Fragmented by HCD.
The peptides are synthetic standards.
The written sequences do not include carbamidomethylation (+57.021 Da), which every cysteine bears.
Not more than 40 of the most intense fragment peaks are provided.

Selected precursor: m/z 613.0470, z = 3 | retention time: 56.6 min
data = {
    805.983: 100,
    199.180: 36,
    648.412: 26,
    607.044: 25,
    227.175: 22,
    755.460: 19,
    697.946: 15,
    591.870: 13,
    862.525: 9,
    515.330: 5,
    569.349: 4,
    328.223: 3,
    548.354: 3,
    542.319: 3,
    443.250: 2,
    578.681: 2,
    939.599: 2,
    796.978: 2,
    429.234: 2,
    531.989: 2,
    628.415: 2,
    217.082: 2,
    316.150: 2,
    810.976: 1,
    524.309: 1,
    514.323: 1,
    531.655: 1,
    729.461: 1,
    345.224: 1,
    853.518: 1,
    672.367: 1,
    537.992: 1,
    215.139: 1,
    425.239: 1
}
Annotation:
y3 +GLR 345.224
y5 +GL 515.330
y6 +L 628.415
y7 +T 729.461
y9 +PL 939.599
y10^2+ +R 548.354
y11^2+ +S 591.870
y12^2+ +L 648.412
y13^2+ +V 697.946
y14^2+ +D 755.460
y15^2+ +T 805.983
y16^2+ +L 862.525
b2 +LL 227.175
b3 +T 328.223
b4 +D 443.250
b5 +V 542.319
y15-H2O^2+ 796.978
y16-H2O^2+ 853.518
b4-H2O 425.239
b5-H2O 524.309
a2 199.180
a5 514.323
precursor-H2O^3+ 607.044
internal LT 215.139
internal TD 217.082
internal TDV 316.150
internal LTDV 429.234
Candidates:
* LLTDVLSRPLTLGLGLR: 99%
Chemical formula: C83H149N23O23; Calculated mass: 1836.1197 Da; Mass error: -0.3 ppm; Bond coverage: 12 of 16; Precursor neutral mass: 1836.119 Da; Order taken from the database: P9-L10, G13-L14, G15-R17